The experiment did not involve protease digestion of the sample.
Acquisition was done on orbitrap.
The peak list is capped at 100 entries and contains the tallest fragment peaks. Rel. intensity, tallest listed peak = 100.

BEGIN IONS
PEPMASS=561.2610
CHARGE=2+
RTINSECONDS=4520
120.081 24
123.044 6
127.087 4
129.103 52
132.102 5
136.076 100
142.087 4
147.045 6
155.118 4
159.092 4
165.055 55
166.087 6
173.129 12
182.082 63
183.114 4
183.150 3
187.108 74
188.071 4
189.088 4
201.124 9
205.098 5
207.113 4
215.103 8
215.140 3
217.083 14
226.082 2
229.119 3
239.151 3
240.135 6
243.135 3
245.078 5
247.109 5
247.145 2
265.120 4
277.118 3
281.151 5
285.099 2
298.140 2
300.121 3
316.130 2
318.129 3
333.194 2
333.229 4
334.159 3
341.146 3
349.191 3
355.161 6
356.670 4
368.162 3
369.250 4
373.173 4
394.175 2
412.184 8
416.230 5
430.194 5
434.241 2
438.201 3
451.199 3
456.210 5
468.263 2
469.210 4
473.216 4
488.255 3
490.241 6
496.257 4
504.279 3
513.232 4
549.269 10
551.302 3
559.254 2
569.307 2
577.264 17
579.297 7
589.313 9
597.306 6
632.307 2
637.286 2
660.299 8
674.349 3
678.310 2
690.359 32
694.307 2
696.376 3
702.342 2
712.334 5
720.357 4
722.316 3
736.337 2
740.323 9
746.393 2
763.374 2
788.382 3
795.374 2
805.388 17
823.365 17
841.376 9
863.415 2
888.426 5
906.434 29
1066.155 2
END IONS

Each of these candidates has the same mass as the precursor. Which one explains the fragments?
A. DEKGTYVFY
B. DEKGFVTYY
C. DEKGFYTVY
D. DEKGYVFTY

Option C. Matched b and y fragment ions: 5 for A, 5 for B, 8 for C and 4 for D.

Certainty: confident
Fragment assignments:
182.082  y1
281.151  y2
245.078  b2
373.173  b3
430.194  b4
577.264  b5
740.323  b6
841.376  b7
355.161  b3-H2O
412.184  b4-H2O
559.254  b5-H2O
722.316  b6-H2O
823.365  b7-H2O
217.083  a2
549.269  a5
712.334  a6
333.194  internal-KGF
368.162  internal-GFY
469.210  internal-GFYT
496.257  internal-KGFY
120.081  F immonium
136.076  Y immonium